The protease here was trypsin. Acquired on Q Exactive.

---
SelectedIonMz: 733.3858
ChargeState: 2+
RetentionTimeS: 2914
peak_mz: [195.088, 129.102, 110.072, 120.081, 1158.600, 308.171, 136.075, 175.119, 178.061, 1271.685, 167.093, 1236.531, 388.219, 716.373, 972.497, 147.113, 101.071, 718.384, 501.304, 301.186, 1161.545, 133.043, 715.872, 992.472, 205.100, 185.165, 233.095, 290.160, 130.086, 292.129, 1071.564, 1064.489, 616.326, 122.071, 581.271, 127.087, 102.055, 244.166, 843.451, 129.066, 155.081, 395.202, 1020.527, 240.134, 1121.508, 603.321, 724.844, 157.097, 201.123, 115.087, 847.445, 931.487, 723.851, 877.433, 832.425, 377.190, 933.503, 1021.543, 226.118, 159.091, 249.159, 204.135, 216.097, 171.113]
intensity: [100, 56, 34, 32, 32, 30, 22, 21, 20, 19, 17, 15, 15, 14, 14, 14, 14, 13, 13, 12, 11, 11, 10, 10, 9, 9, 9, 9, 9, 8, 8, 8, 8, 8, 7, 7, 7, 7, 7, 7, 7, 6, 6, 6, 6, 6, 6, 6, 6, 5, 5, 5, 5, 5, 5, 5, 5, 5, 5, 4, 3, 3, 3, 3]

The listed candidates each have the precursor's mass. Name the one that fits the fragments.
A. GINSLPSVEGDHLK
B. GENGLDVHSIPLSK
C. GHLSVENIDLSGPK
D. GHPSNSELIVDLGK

C. Totals of matched b and y ions: 2 for A, 1 for B, 14 for C and 4 for D.

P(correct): 99%
Identified fragments:
195.088: b2
129.102: y1-H2O
110.072: H immonium
1158.600: y11
308.171: b3
1271.685: y12
167.093: a2
388.219: y4
972.497: y9
147.113: y1
501.304: y5
301.186: y3
290.160: b3-H2O
130.086: y1-NH3
1071.564: y10
616.326: y6
127.087: GP-CO internal
102.055: E immonium
244.166: y2
843.451: y8
155.081: GP internal
395.202: b4
201.123: LS internal
832.425: b8-H2O
377.190: b4-H2O